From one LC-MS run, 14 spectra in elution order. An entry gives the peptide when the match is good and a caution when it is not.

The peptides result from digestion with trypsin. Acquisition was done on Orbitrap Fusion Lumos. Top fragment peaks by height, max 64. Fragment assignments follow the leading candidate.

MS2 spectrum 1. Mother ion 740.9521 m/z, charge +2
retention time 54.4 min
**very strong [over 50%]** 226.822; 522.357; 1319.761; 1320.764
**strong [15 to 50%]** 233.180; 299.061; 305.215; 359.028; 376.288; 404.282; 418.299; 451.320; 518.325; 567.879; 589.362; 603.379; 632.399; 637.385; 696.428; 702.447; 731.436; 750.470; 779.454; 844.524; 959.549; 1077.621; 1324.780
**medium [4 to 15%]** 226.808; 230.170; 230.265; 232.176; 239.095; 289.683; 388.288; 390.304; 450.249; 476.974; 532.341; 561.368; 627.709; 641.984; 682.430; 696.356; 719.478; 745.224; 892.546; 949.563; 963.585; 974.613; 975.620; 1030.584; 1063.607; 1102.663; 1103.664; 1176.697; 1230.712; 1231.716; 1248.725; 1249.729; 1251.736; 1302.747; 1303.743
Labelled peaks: cleaved tag at 305.215, a(1) at 390.304, b(1) at 418.299, y(1) at 451.320, y(2) at 522.357, b(2) at 532.341, b(3) at 603.379, y(3) at 637.385, b(4) at 731.436, y(4) at 750.470, b(5) at 844.524, y(6) at 949.563, b(6) at 959.549, b(7) at 1030.584, y(7) at 1063.607
Potential peptides:
1. [+304.2071]-LNAQIN[+0.9840]AK[+304.2071] (confidence 0.99)
PTMs: a TMTpro tag on the N-terminus, deamidation on N6 and a TMTpro tag on K8; Monoisotopic mass: 1479.8906 Da; Precursor error: -0.7 ppm; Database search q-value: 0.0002; Protein: Membrane protein insertase YidC (yidC, Q6MGL3); Measured neutral mass: 1479.890 Da

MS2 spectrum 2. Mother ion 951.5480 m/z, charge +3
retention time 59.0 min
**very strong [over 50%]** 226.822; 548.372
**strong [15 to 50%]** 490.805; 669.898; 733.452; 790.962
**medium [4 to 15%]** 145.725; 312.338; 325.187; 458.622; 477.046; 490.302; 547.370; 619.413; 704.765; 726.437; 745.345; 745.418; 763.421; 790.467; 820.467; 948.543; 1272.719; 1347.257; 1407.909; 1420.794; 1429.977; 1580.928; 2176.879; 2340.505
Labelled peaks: int PIN at 325.187, b(4)++ at 490.805, y(2) at 548.372, y(3) at 619.413, b(8)++ at 669.898, b(9)++ at 726.437, y(4) at 733.452, b(10)++ at 790.962, y(6) at 948.543, y(9) at 1272.719, b(10) at 1580.928
Potential peptides:
1. [+304.2071]-GK[+304.2071]AN[+0.9840]TGVTLEPINSQNAPK[+304.2071] (confidence 0.85)
2. something else (confidence 0.15)
PTMs: a TMTpro tag on the N-terminus, a TMTpro tag on K2, deamidation on N4 and a TMTpro tag on K19; Monoisotopic mass: 2851.6225 Da; Precursor error: -0.1 ppm; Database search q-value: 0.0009; Measured neutral mass: 2851.622 Da

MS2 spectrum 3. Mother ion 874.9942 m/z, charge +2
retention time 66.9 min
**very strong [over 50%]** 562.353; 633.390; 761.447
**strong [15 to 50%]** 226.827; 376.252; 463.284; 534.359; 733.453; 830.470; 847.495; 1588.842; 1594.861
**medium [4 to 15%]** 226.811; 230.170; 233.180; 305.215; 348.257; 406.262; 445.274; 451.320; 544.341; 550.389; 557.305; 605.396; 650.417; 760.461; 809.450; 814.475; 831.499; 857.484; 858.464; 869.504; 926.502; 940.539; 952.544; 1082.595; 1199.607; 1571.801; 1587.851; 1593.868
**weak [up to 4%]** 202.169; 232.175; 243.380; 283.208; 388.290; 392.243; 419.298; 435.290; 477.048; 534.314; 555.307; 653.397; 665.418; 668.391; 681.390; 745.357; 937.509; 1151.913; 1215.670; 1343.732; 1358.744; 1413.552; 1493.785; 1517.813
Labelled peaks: cleaved tag at 305.215, b(1) at 406.262, y(1) at 451.320, b(2) at 534.314, y(2) at 550.389, a(3) at 653.397, y(3) at 665.418, b(3) at 681.390, b(4) at 809.450, y(5) at 869.504, b(6) at 937.509, y(6) at 940.539, b(8) at 1199.607, y(8) at 1215.670, y(9) at 1343.732
Potential peptides:
1. [+304.2071]-TQFQAGFDVK[+304.2071] (confidence 0.90)
PTMs: a TMTpro tag on the N-terminus and a TMTpro tag on K10; Monoisotopic mass: 1747.9754 Da; Precursor error: -0.9 ppm; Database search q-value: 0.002; Protein: FecR protein domain-containing protein (Bd2642, Q6MJX4); Measured neutral mass: 1747.974 Da

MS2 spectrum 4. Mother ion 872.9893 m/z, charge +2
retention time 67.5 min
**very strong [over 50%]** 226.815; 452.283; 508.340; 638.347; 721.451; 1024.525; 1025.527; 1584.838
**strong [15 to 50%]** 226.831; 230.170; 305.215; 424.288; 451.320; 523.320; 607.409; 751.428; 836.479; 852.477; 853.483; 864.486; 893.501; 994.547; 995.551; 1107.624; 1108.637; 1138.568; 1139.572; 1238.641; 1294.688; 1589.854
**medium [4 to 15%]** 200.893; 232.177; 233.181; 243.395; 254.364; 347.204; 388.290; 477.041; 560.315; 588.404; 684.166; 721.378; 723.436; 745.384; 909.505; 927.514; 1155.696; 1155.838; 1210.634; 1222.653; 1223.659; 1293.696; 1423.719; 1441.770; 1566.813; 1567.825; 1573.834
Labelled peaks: cleaved tag at 305.215, a(1) at 424.288, y(1) at 451.320, b(1) at 452.283, y(2) at 508.340, b(2) at 523.320, y(3) at 607.409, b(3) at 638.347, y(4) at 721.451, a(4) at 723.436, b(4) at 751.428, y(5) at 836.479, b(5) at 852.477, b(5) 13C at 853.483, y(6) at 893.501, b(6) at 909.505, y(7) at 994.547, b(7) at 1024.525, b(7) 13C at 1025.527, y(8) at 1107.624, b(8) at 1138.568, b(8) 13C at 1139.572, y(9) at 1222.653, y(9) 13C at 1223.659, y(10) at 1293.696
Potential peptides:
1. [+304.2071]-FADLTGN[+0.9840]NVGK[+304.2071] (confidence 0.99)
PTMs: a TMTpro tag on the N-terminus, deamidation on N7 and a TMTpro tag on K11; Monoisotopic mass: 1743.9652 Da; Precursor error: -0.7 ppm; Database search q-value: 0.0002; Protein: Protein translocase subunit SecD (secD, Q6MKZ2); Measured neutral mass: 1743.964 Da

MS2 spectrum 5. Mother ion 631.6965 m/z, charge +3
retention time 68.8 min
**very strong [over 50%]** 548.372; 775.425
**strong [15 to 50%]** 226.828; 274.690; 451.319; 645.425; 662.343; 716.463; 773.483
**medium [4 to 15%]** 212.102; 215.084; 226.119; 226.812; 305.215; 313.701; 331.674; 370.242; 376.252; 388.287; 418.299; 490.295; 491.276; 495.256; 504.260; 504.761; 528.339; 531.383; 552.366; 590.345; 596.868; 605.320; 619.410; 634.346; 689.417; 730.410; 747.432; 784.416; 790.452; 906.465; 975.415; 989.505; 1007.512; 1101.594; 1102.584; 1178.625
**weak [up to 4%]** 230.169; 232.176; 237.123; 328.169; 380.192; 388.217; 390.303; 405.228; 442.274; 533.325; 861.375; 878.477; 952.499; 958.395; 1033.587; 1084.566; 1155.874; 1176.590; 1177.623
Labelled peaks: int GPA at 226.119, y(2)++ at 274.690, cleaved tag at 305.215, b(1) at 376.252, y(1) at 451.319, b(2) at 490.295, y(2) at 548.372, b(3) at 605.320, y(3) at 619.410, a(4) at 634.346, b(4) at 662.343, y(4) at 716.463, a(5) at 747.432, y(5) at 773.483, b(5) at 775.425, a(6) at 878.477, b(6) at 906.465, b(7)-H2O at 989.505, b(7) at 1007.512, b(8)-H2O at 1102.584, b(9) at 1177.623, b(9) 13C at 1178.625
Potential peptides:
1. [+304.2071]-ANN[+0.9840]GLMTLGPAPK[+304.2071] (confidence 0.80)
2. [+304.2071]-AN[+0.9840]NGLMTLGPAPK[+304.2071] (confidence 0.15)
The doubt is over which residue is modified.
Protein: Uncharacterized protein (Bd0161, Q6MRC7); Measured neutral mass: 1892.068 Da

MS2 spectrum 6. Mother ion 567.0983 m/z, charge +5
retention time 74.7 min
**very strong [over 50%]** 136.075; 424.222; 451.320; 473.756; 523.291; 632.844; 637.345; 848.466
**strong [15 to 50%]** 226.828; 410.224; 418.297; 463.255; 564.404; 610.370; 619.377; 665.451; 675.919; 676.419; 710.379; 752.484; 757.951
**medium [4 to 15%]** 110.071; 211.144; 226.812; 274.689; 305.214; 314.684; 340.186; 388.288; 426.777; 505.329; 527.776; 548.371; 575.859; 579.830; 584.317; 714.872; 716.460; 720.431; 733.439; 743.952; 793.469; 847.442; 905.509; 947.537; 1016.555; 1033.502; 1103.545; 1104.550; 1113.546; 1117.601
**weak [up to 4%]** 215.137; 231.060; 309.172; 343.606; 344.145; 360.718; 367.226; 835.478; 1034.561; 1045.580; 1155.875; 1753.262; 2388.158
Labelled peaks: immonium H at 110.071, immonium Y at 136.075, int PL at 211.144, y(2)++ at 274.689, cleaved tag at 305.214, b(5)++ at 424.222, y(1) at 451.320, b(6)++ at 473.756, b(7)++ at 523.291, y(7)++ at 527.776, y(2) at 548.371, b(8)++ at 579.830, y(8)++ at 584.317, y(9)++ at 632.844, b(9)++ at 637.345, b(4) at 710.379, b(5) at 847.442, b(16)-NH3++ at 1033.502, b(7) at 1045.580
Potential peptides:
1. [+304.2071]-GQYGHVVIDMYPLEPGSNPK[+304.2071] with a sodium ion in place of a proton (+21.982 Da); the site is not settled (confidence 0.90)
Measured neutral mass: 2830.455 Da

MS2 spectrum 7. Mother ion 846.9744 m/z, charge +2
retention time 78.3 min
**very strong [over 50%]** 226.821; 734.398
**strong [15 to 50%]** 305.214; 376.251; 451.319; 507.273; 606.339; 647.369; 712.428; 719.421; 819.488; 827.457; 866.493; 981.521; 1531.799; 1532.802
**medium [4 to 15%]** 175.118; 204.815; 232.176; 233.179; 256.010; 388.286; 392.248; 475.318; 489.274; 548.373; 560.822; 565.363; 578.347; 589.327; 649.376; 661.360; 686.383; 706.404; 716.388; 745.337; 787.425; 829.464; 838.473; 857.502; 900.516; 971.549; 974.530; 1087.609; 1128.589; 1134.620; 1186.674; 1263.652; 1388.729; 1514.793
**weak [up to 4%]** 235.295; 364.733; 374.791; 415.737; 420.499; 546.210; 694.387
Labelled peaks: cleaved tag at 305.214, b(1) at 392.248, y(1) at 451.319, b(2) at 507.273, y(2) at 565.363, a(3) at 578.347, b(3) at 606.339, y(3) at 712.428, b(4) at 719.421, y(4) at 827.457, b(5) at 866.493, y(5) at 974.530, b(6) at 981.521, y(6) at 1087.609, b(7) at 1128.589, y(7) at 1186.674
Potential peptides:
1. [+304.2071]-SDVLFN[+0.9840]FNK[+304.2071] (confidence 0.99)
PTMs: a TMTpro tag on the N-terminus, deamidation on N6 and a TMTpro tag on K9; Monoisotopic mass: 1691.9380 Da; Precursor error: -2.2 ppm; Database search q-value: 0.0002; Measured neutral mass: 1691.934 Da

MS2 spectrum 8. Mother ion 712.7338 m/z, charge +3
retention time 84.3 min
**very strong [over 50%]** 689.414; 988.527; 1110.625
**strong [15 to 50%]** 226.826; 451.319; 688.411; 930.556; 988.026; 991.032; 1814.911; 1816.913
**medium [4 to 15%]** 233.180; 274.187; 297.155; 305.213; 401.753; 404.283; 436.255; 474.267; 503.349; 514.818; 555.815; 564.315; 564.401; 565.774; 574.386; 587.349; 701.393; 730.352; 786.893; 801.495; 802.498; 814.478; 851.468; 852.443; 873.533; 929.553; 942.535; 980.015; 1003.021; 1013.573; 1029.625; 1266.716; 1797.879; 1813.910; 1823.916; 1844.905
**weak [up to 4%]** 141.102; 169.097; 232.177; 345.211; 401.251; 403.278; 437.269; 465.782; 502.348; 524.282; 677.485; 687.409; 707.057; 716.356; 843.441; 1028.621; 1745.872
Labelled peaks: y(2)-NH3++ at 274.187, cleaved tag at 305.213, b(1) at 436.255, y(1) at 451.319, y(6)++ at 514.818, b(2) at 564.315, y(2) at 564.401, y(3) at 677.485, precursor-NH3+++ at 707.057, y(6) at 1028.621
Potential peptides:
1. [+304.2071]-MQLNSTEISELIK[+304.2071] with a sodium ion in place of a proton (+21.982 Da) (unlocalised) (confidence 0.40)
2. something else (confidence 0.60)
Measured neutral mass: 2135.180 Da

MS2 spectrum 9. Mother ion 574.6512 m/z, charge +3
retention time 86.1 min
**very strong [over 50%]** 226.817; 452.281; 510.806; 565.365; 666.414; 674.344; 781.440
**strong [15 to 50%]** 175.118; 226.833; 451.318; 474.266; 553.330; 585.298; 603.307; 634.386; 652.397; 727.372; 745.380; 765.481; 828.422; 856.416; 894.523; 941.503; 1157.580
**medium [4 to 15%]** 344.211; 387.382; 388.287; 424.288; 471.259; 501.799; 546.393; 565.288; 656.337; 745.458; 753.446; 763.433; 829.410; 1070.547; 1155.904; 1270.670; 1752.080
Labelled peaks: y(1) at 175.118, a(1) at 424.288, b(1) at 452.281, y(9)++ at 471.259, y(4) at 474.266, b(2) at 565.365, y(5)-H2O at 585.298, y(5) at 603.307, b(3)-H2O at 634.386, b(3) at 652.397, y(6)-H2O at 656.337, y(6) at 674.344, y(7)-H2O at 727.372, y(7) at 745.380, a(4) at 753.446, b(4)-H2O at 763.433, b(4) at 781.440, y(8) at 828.422, b(5) at 894.523, y(9) at 941.503, y(10) at 1070.547, y(11) at 1157.580, y(12) at 1270.670
Potential peptides:
1. [+304.2071]-FLSELT[-18.0106]AAEGLER (confidence 0.90)
PTMs: a TMTpro tag on the N-terminus and dehydration on T6; Monoisotopic mass: 1720.9320 Da; Precursor error: -0.2 ppm; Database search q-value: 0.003; Measured neutral mass: 1720.932 Da

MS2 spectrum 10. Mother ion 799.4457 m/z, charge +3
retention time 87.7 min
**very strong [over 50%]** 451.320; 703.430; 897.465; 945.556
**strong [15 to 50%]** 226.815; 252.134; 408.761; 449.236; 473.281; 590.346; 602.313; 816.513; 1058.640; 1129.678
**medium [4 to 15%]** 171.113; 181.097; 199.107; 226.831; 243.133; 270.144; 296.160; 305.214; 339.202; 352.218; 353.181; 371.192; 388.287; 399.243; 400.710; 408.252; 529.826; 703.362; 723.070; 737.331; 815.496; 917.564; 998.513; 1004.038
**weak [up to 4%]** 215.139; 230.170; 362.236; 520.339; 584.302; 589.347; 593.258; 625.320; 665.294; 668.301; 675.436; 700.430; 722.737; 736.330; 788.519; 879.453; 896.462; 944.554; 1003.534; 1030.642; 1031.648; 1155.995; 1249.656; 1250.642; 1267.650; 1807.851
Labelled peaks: int PT-CO at 171.113, int PT-H2O at 181.097, int PT at 199.107, int LE-CO at 215.139, int LE at 243.133, int APT-H2O at 252.134, int APT at 270.144, int TPP at 296.160, cleaved tag at 305.214, b(1) at 362.236, int PTAT at 371.192, y(4)++ at 400.710, y(5)++ at 449.236, y(1) at 451.320, y(2)-H2O at 584.302, b(3) at 590.346, y(2) at 602.313, y(9)-H2O++ at 625.320, a(4) at 675.436, y(3) at 703.362, b(4) at 703.430, a(5) at 788.519, b(5) at 816.513, y(5)-H2O at 879.453, y(5) at 897.465, a(6) at 917.564, b(6) at 945.556, y(6) at 998.513, a(7) at 1030.642, a(7) 13C at 1031.648, b(7) at 1058.640, b(8) at 1129.678, y(9) at 1267.650
Potential peptides:
1. [+304.2071]-GLDLLEIAPTATPPTC[+47.9847]K[+304.2071] (confidence 0.90)
PTMs: a TMTpro tag on the N-terminus, trioxidation on C16 and a TMTpro tag on K17; Monoisotopic mass: 2395.3166 Da; Precursor error: -0.5 ppm; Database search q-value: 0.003; Protein: Translation initiation factor IF-3 (infC, Q6MMK9); Measured neutral mass: 2395.315 Da

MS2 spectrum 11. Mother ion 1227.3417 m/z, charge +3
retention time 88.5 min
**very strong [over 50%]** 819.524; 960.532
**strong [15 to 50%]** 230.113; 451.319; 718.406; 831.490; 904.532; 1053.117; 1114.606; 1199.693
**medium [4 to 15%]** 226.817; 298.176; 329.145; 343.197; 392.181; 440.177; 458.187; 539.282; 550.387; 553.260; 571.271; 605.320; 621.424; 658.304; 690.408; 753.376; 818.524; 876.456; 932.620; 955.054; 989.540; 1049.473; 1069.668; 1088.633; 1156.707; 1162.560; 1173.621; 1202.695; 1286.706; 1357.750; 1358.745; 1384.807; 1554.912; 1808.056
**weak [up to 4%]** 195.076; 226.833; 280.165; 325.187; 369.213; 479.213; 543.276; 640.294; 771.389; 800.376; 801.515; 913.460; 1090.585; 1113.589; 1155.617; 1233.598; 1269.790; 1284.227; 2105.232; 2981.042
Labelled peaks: b(2) at 230.113, int LPS-H2O at 280.165, int LPS at 298.176, b(3)-H2O at 325.187, int PSGS at 329.145, b(3) at 343.197, int APVT at 369.213, int LYD at 392.181, y(1) at 451.319, int PSGSE at 458.187, int SLYD at 479.213, int PGVAVD at 539.282, y(2) at 550.387, int PSGSEL at 571.271, y(3) at 621.424, b(8) at 800.376, y(5)-H2O at 801.515, y(5) at 819.524, y(15)++ at 904.532, b(9) at 913.460, y(16)++ at 955.054, y(18)++ at 1053.117, y(7) at 1069.668, y(19)++ at 1088.633, y(8) at 1156.707, y(21)++ at 1202.695, y(9) at 1269.790, y(22)++ at 1284.227, y(10) at 1384.807, y(12) at 1554.912, y(15) at 1808.056, y(18) at 2105.232
Potential peptides:
1. TQLPSGSELSLYDIAPVTPGVAVDLSHIPTAVK[+304.2071] (confidence 0.99)
PTMs: a TMTpro tag on K33; Monoisotopic mass: 3679.0045 Da; Precursor error: -0.3 ppm; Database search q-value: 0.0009; Measured neutral mass: 3679.003 Da

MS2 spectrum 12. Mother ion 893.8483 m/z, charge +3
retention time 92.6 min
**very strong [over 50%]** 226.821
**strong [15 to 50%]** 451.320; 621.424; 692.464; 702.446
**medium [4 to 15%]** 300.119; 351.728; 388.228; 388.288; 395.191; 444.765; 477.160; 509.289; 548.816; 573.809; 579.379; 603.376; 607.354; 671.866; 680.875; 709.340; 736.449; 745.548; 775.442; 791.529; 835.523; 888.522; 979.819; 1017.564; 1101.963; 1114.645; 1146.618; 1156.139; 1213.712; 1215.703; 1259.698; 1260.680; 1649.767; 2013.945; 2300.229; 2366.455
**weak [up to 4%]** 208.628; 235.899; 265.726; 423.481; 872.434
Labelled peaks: int PDS at 300.119, y(1) at 451.320, y(2) at 579.379, b(3) at 603.376, y(3) at 692.464, b(4) at 702.446, y(4) at 791.529, b(8) at 1114.645, b(9) at 1213.712
Potential peptides:
1. [+304.2071]-GQLVPDSIVIGM[+15.9949]VEEVLQK[+304.2071] selected as M+1 (confidence 0.90)
PTMs: a TMTpro tag on the N-terminus, oxidation on M12 and a TMTpro tag on K19; Monoisotopic mass: 2677.5221 Da; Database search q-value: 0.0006; Protein: Adenylate kinase (adk, P61115); Measured neutral mass: 2678.523 Da (M+1 peak)

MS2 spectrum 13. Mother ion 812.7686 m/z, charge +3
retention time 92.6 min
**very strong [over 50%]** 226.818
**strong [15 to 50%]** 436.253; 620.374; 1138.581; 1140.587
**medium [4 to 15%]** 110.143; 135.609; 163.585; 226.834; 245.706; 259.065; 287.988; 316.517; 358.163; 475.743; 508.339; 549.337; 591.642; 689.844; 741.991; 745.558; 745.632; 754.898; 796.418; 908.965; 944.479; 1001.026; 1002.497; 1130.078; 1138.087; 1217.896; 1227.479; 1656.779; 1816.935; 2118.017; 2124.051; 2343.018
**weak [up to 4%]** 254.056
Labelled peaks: b(1) at 436.253, y(5)++ at 475.743, y(2) at 508.339, b(2) at 549.337, b(3) at 620.374, y(9)++ at 689.844, y(13)++ at 908.965, y(14)++ at 944.479, y(15)++ at 1001.026, y(13) at 1816.935
Potential peptides:
1. [+304.2071]-MIAPILDEIADEYQGK[+304.2071] plus a sodium ion in place of a proton (+21.982 Da), site not determined (confidence 0.40)
2. something else (confidence 0.60)
Measured neutral mass: 2435.284 Da

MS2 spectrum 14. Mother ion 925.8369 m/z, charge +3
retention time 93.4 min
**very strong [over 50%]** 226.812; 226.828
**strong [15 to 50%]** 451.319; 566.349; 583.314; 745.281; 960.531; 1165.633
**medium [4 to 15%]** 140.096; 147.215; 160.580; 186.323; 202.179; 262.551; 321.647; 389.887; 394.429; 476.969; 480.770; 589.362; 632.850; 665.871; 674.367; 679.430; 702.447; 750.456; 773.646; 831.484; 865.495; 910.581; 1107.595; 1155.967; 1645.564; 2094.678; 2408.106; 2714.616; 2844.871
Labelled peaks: y(1) at 451.319, y(2) at 566.349, y(9)++ at 583.314, b(3) at 589.362, y(3) at 679.430, b(4) at 702.447, y(4) at 750.456, b(5) at 831.484, y(5) at 865.495, b(6) at 960.531, b(7) at 1107.595, y(9) at 1165.633
Potential peptides:
1. [+304.2071]-QGVLEEFGVTMIGATADAIDK[+304.2071] selected as M+2 (confidence 0.99)
PTMs: a TMTpro tag on the N-terminus and a TMTpro tag on K21; Monoisotopic mass: 2772.4865 Da; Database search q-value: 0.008; Measured neutral mass: 2774.489 Da (M+2 peak)